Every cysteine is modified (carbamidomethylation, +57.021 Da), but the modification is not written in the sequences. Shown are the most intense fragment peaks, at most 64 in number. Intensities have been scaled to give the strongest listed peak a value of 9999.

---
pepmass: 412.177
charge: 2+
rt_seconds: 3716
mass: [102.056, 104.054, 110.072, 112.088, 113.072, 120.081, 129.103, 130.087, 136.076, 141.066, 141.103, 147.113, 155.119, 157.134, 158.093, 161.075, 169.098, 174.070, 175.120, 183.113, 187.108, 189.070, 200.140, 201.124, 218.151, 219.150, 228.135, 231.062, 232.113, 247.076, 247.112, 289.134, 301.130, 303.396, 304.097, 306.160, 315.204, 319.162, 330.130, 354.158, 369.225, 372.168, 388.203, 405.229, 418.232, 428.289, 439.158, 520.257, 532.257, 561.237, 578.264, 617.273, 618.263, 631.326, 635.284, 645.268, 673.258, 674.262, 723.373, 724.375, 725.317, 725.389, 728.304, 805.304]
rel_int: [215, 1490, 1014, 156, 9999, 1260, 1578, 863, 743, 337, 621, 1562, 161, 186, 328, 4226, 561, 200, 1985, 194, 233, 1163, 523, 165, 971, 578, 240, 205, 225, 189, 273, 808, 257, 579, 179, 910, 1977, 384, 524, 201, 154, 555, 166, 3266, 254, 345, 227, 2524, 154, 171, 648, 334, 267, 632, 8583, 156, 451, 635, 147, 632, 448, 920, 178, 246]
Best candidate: GMDDVMR 0.99
PTMs: none; Molecular formula: C31H54N10O12S2; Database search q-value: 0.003; Protein: Probable cytochrome P450 12c1, mitochondrial (Cyp12c1, Q9VVR9); Taxon: Drosophila melanogaster; Measured neutral mass: 822.339 Da; Residues the ladder does not order: G1-M2
Identified fragments: 104.054 imm M, 112.088 imm R-NH3, 158.093 y1-NH3, 161.075 a2, 175.120 y1, 189.070 b2, 231.062 internal-DD, 247.076 internal-MD, 289.134 y2-NH3, 304.097 b3, 306.160 y2, 330.130 internal-DDV, 388.203 y3-NH3, 405.229 y3, 520.257 y4, 617.273 y5-H2O, 618.263 y5-NH3, 635.284 y5

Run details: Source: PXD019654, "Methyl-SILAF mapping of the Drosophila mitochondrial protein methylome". Taxon: Drosophila melanogaster. The digest was prepared with trypsin. Fragmentation type: HCD.